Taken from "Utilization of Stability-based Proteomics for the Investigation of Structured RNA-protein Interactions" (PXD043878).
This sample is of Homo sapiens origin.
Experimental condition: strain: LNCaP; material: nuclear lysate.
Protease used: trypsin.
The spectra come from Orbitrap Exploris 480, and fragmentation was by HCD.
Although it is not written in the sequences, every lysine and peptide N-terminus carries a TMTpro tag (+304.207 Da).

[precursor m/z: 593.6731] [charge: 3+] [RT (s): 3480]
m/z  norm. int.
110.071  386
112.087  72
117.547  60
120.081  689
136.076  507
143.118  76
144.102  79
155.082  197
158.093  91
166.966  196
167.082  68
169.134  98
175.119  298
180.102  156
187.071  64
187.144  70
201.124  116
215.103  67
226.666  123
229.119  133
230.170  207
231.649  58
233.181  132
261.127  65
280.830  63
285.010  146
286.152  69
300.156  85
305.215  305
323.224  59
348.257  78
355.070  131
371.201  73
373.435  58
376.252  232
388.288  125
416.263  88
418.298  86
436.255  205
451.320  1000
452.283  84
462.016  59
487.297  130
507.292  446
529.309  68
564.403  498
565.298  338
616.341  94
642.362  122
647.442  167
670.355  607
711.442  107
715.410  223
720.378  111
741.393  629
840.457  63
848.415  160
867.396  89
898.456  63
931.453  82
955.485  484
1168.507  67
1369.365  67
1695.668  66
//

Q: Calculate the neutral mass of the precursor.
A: Computed: 1777.997 Da. Method: (m/z − 1.00728) × 3.

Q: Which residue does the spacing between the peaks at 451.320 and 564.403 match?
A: Here the gap is 113.083, a match for leucine or isoleucine (L/I) with its residue mass of 113.084.

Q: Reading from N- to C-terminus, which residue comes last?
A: Lysine, K.

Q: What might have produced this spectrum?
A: AMYAVDLM[Oxidation]LK 0.99

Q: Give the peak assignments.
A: 451.32 -> y1 +K | 564.40 -> y2 +L | 711.44 -> y3 +M[Oxidation] | 376.25 -> b1 +A | 507.29 -> b2 +M | 670.36 -> b3 +Y | 741.39 -> b4 +A | 840.46 -> b5 +V | 955.49 -> b6 +D | 647.44 -> y3-CH4SO | 348.26 -> a1 | 642.36 -> a3 | 201.12 -> int(DL-CO) | 215.10 -> int(VD) | 229.12 -> int(DL) | 261.13 -> int(LM[Oxidation]) | 136.08 -> immonium Y | 305.22 -> tag ion

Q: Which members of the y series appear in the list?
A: y1, y2 and y3.

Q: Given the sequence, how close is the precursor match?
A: With a calculated m/z of 593.6729, the error comes to +0.4 ppm.

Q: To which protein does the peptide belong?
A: Tubulin--tyrosine ligase-like protein 12 (TTLL12, Q14166), residues 579 to 588.

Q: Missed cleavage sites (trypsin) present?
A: No site was missed.